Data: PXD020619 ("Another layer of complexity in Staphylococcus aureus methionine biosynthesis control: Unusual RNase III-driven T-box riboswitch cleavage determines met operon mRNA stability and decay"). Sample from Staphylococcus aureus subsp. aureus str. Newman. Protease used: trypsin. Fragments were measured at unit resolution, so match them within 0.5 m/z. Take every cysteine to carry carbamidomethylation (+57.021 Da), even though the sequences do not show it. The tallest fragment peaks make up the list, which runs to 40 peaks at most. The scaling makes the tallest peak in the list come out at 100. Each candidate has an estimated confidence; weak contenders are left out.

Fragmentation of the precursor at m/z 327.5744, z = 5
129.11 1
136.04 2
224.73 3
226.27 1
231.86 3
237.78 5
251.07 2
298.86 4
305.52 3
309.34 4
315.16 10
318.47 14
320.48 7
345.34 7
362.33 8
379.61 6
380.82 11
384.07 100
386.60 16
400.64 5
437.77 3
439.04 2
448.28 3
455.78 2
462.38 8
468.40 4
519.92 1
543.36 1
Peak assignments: y4 448.28, y4^2 224.73, y6^2 345.34, y7^2 380.82, y8^2 462.38, b5^2 298.86, b7^2 437.77, y10-18^3 386.60
Best hit: TSNRHDYALKPFGK (strong, 90%)
Modifications: none; Chemical formula: C73H112N22O21; Calculated monoisotopic mass: 1632.8372 Da; Mass error: -1.0 ppm; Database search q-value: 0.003; Protein match: Phosphopentomutase (deoB, A6QDC3); Species: Staphylococcus aureus; Neutral mass: 1632.836 Da